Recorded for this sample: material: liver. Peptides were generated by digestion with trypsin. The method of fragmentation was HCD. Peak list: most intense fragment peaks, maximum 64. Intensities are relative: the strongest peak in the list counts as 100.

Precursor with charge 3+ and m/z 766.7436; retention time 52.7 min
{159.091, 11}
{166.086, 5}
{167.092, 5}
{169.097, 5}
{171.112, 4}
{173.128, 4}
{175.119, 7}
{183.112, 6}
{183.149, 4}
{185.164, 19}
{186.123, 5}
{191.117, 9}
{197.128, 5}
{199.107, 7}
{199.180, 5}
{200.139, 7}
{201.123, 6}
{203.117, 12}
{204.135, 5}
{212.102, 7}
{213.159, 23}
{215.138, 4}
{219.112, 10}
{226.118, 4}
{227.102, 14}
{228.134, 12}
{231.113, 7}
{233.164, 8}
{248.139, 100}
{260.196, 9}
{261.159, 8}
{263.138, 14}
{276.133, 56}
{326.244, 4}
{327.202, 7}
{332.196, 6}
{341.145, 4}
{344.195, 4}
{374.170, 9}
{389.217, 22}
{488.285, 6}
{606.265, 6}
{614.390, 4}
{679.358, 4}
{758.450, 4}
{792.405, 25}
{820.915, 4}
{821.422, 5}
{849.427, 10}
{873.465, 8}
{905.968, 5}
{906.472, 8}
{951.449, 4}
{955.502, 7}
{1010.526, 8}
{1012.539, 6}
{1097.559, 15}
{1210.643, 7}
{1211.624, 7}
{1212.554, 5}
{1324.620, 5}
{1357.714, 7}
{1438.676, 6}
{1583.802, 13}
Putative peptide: (+57.02)-AFIVLNPEFLSHDQEQLIK (confidence 0.70) or another sequence or form (confidence 0.30)
Peak annotations: {"248.139": "a2", "276.133": "b2", "792.405": "y13^2+", "213.159": "IV internal", "389.217": "b3", "185.164": "IV-CO internal", "1097.559": "y9", "227.102": "PE internal", "1583.802": "y13", "228.134": "LN internal", "849.427": "y14^2+", "260.196": "y2", "374.170": "PEF internal", "906.472": "y15^2+ M+1", "1010.526": "y8", "233.164": "FI-CO internal", "261.159": "FI internal", "873.465": "y7", "200.139": "LN-CO internal", "1357.714": "y11", "212.102": "NP internal", "199.107": "PE-CO internal", "1210.643": "y10", "955.502": "y16^2+", "327.202": "VLN internal", "488.285": "b4", "201.123": "LS internal", "183.112": "LS-H2O internal", "905.968": "y15^2+", "326.244": "IVL internal", "341.145": "NPE internal", "679.358": "y11^2+", "173.128": "LS-CO internal"}